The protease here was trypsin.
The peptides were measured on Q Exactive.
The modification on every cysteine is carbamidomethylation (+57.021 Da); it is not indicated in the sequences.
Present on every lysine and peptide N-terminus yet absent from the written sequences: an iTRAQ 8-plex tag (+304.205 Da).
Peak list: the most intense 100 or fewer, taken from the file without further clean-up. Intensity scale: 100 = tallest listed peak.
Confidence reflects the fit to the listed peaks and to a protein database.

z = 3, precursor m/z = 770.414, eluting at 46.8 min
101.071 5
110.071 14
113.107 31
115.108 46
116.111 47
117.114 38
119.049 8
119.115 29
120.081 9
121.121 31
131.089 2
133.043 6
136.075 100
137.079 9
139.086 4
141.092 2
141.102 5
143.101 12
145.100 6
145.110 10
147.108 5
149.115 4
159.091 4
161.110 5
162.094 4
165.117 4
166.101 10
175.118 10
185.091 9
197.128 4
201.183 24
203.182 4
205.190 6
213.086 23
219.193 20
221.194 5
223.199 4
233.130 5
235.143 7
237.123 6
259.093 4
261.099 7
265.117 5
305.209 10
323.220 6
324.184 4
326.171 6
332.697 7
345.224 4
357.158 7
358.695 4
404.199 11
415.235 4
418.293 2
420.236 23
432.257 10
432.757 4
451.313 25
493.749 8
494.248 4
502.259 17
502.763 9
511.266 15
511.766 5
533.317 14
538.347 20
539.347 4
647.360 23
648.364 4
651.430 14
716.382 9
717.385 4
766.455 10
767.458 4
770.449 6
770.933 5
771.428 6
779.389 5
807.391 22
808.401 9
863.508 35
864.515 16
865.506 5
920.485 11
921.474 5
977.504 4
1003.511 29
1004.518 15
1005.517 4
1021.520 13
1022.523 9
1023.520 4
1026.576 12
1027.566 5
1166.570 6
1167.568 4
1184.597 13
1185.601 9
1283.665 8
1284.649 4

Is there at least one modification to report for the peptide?
No, there is none to report.

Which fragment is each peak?
451.313,y1
538.347,y2
651.430,y3
766.455,y4
863.508,y5
432.257,y5++
1026.576,y6
420.236,b1
533.317,b2
647.360,b3
807.391,b4
920.485,b5
1021.520,b6
1184.597,b7
1283.665,b8
1003.511,b6-H2O
1166.570,b7-H2O
185.091,internal PD-CO
213.086,internal PD
237.123,internal TY-CO
265.117,internal TY
326.171,internal PDL
133.043,imm C(cam)
136.075,imm Y
305.209,whole tag
113.107,reporter
115.108,reporter
116.111,reporter
117.114,reporter
119.115,reporter
121.121,reporter
137.079,imm Y isotope
432.757,y5++ isotope
539.347,y2 isotope
648.364,b3 isotope
767.458,y4 isotope
808.401,b4 isotope
864.515,y5 isotope
1004.518,b6-H2O isotope
1005.517,b6-H2O 2nd isotope
1022.523,b6 isotope
1023.520,b6 2nd isotope
1167.568,b7-H2O isotope
1185.601,b7 isotope

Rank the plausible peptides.
DINCITYVYPDLSK
Confidence in the match: 0.99

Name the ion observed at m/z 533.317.
m/z 533.317 is due to b2, that is, the first 2 residues (DI), charge 1+.

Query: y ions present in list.
y1, y2, y3, y4, y5 and y6.

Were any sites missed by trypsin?
Missed sites: 0.

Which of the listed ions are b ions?
b1, b2, b3, b4, b5, b6, b7 and b8.